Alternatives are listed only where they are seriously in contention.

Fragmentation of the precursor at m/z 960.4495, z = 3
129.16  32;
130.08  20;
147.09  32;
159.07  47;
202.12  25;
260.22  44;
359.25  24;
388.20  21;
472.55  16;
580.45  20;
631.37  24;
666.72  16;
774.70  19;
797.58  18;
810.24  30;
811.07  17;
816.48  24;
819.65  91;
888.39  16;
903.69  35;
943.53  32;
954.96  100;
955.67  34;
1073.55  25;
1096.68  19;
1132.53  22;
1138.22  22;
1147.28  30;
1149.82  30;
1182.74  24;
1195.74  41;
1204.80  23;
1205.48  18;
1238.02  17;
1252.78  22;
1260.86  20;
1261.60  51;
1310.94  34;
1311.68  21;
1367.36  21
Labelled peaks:
* 129.16 = y1-H2O
* 147.09 = y1
* 159.07 = Imm-W
* 260.22 = y2
* 359.25 = y3
* 631.37 = b12++
* 666.72 = b13++
* 774.70 = y13++ or b21+++
* 810.24 = y14++
* 816.48 = y7
* 903.69 = b17++
* 1073.55 = y9
* 1096.68 = b20++
* 1132.53 = b11
* 1195.74 = b22-H2O++
* 1204.80 = b22++
* 1260.86 = b23++
* 1310.94 = b24++
* 1367.36 = b25++
Ranked matches:
1. GDRGEESNESAEASSNWEKQESIVLK, 90%
Modified residues: none
Precursor error: +1.7 ppm
Explained intensity: 45%
Cleavages seen: 10 of 25
From protein: SWI/SNF-related matrix-associated actin-dependent regulator of chromatin subfamily A containing DEAD/H box 1 (Smarcad1, Q04692)
Order not fixed by the main ion series: G1-A11, S14-W17, E18-K19, E21-S22

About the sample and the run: Origin (species): Mus musculus. Conditions of this sample: strain: TX1072 female embryonic stem cell line or derived clone; material: embryonic stem cell nuclear extract; extract: anti-FLAG immunoprecipitation, on-bead digest. Protease: trypsin. Note that the data were acquired on Orbitrap Fusion with HCD fragmentation. MS2 resolution: low (0.5 m/z tolerance).